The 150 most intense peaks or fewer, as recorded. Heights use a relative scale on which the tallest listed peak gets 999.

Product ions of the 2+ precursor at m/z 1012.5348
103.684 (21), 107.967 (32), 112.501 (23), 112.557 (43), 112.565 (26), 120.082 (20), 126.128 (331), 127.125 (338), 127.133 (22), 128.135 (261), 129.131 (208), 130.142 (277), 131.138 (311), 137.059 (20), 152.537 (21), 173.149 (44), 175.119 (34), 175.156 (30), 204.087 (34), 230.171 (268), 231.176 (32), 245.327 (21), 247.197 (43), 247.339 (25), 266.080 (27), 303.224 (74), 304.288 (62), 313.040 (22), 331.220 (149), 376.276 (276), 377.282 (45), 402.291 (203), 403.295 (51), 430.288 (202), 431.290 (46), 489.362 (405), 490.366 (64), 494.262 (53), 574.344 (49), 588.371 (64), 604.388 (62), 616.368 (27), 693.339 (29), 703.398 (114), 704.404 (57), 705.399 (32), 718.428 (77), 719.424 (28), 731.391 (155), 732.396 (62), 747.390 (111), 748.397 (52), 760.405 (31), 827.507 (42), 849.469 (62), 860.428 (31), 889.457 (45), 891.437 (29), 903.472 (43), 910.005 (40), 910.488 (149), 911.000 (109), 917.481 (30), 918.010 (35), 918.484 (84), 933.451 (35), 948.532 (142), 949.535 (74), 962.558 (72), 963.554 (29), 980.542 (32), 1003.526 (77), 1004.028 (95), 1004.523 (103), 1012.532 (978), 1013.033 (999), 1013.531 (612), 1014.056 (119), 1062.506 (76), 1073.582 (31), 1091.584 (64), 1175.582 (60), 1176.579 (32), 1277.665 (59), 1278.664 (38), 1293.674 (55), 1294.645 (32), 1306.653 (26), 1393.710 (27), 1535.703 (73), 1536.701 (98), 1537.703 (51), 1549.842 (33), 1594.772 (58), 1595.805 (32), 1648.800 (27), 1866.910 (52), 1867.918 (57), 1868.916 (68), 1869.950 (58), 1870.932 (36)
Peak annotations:
y1 +K[+229.1629]	376.276
y2 +I	489.362
y3 +D	604.388
y4 +N	718.428
y5 +M	849.469
y6 +L	962.558
y7 +E	1091.584
y8 +W[+15.9949]	1293.674
y10 +WD	1594.772
b1 +[+229.1629]-T	331.220
b2 +V	430.288
b3 +W	616.368
b4 +D	731.391
b5 +W[+15.9949]	933.451
b6 +E	1062.506
b7 +L	1175.582
b8 +M	1306.653
b10 +ND	1535.703
b11 +I	1648.800
y7-18	1073.582
a1	303.224
a2	402.291
a3	588.371
a4	703.398
p-18^2	1003.526
p^2	1012.532
whole tag	230.171
reporter ion	126.128
reporter ion	127.125
reporter ion	127.133
reporter ion	128.135
reporter ion	129.131
reporter ion	130.142
reporter ion	131.138
whole tag 13C	231.176
y1 13C	377.282
a2 13C	403.295
b2 13C	431.290
y2 13C	490.366
a4 13C	704.404
b4 13C	732.396
y6 13C	963.554
p-18^2 13C	1004.028
p-18^2 13C2	1004.523
p^2 13C	1013.033
p^2 13C2	1013.531
b7 13C	1176.579
b10 13C	1536.701
b10 13C2	1537.703
Proposed peptide: [+229.1629]-TVWDW[+15.9949]ELMNDIK[+229.1629]
Assignment confidence: 99%
Lower-ranked matches: -
Modified residues: a TMT 6/10/11-plex tag on the N-terminus, oxidation on W5 and a TMT 6/10/11-plex tag on K12
Formula: C87[13C]8H144N18[15N]2O26S
Calculated monoisotopic mass: 2023.0490 Da
Intensity explained: 76%
Cleavages seen: 11 of 11
Observed mass: 2023.055 Da

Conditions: Sampled organism(s): Rattus norvegicus. Recorded for this sample: material: adenohypophysis; multiplexed conditions: negative control and GnRH (gonadorelin) treated. The digest was prepared with trypsin. Instrument used: Q Exactive HF. Fragmentation used: HCD.